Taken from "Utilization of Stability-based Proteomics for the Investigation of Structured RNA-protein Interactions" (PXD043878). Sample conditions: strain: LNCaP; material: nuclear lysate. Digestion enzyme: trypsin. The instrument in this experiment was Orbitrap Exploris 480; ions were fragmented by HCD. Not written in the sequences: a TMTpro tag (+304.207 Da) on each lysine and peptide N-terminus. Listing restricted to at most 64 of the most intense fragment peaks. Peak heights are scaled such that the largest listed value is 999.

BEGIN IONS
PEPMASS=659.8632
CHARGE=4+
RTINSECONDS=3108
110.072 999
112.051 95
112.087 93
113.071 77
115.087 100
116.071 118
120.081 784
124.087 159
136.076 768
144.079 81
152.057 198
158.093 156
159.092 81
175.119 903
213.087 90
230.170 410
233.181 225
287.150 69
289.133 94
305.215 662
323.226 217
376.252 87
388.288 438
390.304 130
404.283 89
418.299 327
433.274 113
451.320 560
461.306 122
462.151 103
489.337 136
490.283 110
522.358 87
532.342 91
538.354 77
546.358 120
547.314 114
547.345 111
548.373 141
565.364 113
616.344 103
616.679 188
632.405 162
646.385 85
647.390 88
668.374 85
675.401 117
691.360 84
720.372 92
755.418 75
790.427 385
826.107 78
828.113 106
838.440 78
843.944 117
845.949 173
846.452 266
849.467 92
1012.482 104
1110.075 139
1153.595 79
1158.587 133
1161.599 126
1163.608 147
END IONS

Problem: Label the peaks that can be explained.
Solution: y1 (175.119), y4 (490.283), y6 (720.372), y8 (1012.482), y12+++ (616.344), y16++ (1110.075), b1 (418.299), b2 (489.337), b4 (675.401), b5 (790.427), y1-NH3 (158.093), y2-NH3 (289.133), a1 (390.304), immonium R-NH3 (112.087), immonium F (120.081), immonium Y (136.076), cleaved tag (305.215), y12+++ isotope (616.679)

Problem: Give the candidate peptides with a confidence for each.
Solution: {"LAADDFRVKYETELAMR": "very high, 99%"}

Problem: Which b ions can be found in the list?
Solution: b1, b2, b4 and b5.